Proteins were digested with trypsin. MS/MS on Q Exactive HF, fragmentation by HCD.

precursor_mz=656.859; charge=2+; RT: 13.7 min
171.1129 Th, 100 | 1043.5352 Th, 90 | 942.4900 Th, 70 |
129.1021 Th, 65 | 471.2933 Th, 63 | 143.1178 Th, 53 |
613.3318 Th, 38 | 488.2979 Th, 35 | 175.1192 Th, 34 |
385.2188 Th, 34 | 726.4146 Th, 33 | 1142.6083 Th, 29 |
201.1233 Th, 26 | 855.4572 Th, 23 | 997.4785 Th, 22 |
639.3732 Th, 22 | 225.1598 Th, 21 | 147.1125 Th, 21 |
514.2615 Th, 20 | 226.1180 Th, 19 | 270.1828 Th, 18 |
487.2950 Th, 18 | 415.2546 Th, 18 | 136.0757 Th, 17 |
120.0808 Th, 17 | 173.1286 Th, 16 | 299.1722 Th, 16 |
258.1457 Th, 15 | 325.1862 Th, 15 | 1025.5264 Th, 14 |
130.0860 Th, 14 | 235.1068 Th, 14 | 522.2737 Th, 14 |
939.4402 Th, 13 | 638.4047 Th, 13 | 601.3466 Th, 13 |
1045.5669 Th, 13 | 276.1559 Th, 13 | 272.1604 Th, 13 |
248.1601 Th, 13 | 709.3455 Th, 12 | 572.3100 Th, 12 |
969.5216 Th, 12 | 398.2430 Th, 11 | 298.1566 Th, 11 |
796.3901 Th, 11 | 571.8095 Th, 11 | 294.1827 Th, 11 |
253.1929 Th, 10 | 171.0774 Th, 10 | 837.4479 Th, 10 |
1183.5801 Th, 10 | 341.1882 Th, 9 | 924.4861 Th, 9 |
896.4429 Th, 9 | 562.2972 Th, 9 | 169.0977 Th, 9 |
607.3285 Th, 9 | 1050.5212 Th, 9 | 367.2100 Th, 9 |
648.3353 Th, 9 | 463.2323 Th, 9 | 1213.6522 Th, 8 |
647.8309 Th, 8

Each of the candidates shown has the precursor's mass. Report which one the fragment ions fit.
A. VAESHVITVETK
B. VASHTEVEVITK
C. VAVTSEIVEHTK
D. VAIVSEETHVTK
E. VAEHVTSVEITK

(C)
The matched b and y ions number 8 for A, 8 for B, 16 for C, 7 for D and 7 for E.

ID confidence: 99%
Interpreted peaks:
y1-H2O	129.1021
y1-NH3	130.0860
a2	143.1178
y1	147.1125
b2	171.1129
int VT-CO	173.1286
int VT	201.1233
y2	248.1601
b3	270.1828
int AVT	272.1604
y3-H2O	367.2100
y3	385.2188
y8-NH3 2+	463.2323
y4	514.2615
y9 2+	522.2737
y10 2+	571.8095
y10 2+ isotope	572.3100
y11 2+	607.3285
y5	613.3318
y6	726.4146
y7-H2O	837.4479
y7	855.4572
y8-H2O	924.4861
y8	942.4900
y9-H2O	1025.5264
y9	1043.5352
y10	1142.6083
y11	1213.6522